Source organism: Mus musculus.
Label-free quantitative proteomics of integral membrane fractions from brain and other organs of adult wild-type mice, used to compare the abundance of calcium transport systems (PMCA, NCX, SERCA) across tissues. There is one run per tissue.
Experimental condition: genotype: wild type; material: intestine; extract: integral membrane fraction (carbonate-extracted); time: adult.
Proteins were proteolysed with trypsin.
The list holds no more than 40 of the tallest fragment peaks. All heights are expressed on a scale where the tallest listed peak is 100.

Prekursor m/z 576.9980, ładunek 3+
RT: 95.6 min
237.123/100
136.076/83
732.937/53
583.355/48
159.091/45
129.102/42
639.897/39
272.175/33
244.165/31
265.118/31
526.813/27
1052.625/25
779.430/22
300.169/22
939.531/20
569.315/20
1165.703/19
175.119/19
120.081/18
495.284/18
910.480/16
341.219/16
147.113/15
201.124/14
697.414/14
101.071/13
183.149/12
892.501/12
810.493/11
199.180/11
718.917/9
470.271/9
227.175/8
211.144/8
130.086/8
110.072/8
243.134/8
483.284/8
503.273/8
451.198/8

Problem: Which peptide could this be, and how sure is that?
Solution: TYWIIIELKHKER
Confidence in the match: 0.99

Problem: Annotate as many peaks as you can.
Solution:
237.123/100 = a2
136.076/83 = imm(Y)
732.937/53 = y11^2+
583.355/48 = y9^2+
159.091/45 = imm(W)
129.102/42 = ?
639.897/39 = y10^2+
272.175/33 = internal WI-CO
244.165/31 = ?
265.118/31 = b2
526.813/27 = y8^2+
1052.625/25 = y8
779.430/22 = ?
300.169/22 = internal WI
939.531/20 = y7
569.315/20 = y4
1165.703/19 = y9
175.119/19 = y1
120.081/18 = ?
495.284/18 = ?
910.480/16 = ?
341.219/16 = ?
147.113/15 = ?
201.124/14 = ?
697.414/14 = y5
101.071/13 = ?
183.149/12 = ?
892.501/12 = ?
810.493/11 = y6
199.180/11 = internal II-CO
718.917/9 = ?
470.271/9 = y7^2+
227.175/8 = internal II
211.144/8 = ?
130.086/8 = ?
110.072/8 = imm(H)
243.134/8 = internal IE
483.284/8 = ?
503.273/8 = ?
451.198/8 = b3